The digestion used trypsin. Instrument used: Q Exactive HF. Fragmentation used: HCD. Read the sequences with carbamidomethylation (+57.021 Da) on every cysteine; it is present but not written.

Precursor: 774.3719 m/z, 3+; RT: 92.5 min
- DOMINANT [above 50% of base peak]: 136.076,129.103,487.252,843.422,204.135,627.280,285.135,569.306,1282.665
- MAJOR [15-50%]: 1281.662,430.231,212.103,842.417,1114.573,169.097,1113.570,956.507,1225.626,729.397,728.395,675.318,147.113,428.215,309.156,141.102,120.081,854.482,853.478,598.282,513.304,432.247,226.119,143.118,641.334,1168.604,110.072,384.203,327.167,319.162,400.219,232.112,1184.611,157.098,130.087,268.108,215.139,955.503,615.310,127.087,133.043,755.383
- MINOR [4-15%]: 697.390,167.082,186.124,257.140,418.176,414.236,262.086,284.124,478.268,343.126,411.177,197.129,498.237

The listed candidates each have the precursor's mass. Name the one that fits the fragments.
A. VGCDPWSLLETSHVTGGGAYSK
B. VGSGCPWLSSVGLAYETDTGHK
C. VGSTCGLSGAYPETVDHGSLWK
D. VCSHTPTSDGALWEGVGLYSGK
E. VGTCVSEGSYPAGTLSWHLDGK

Selected: E, VGTCVSEGSYPAGTLSWHLDGK. Per candidate, the matched b and y ions number 2 for A, 2 for B, 4 for C, 2 for D and 14 for E.

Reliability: 99%
Peak labels:
  147.113 y1
  204.135 y2
  319.162 y3
  432.247 y4
  569.306 y5
  755.383 y6
  842.417 y7
  955.503 y8
  1113.570 y10
  1184.611 y11
  1281.662 y12
  641.334 y12^2
  157.098 b2
  418.176 b4
  130.087 y1-NH3
  186.124 y2-H2O
  414.236 y4-H2O
  129.103 a2
  226.119 int(PAG)
  327.167 int(PAGT)
  411.177 int(SWH)
  110.072 Imm-H
  133.043 Imm-C(cam)
  136.076 Imm-Y
  1114.573 y10 13C
  1282.665 y12 13C
Probably mixed in: IKGDVPSVGLEGPNIDLQGPEGK (3+, m/z 773.75): y4 430.231, y5 487.252, b5 513.304, y6 615.310, b7 697.390, y7 728.395, y8 843.422, b9 853.478, y9 956.507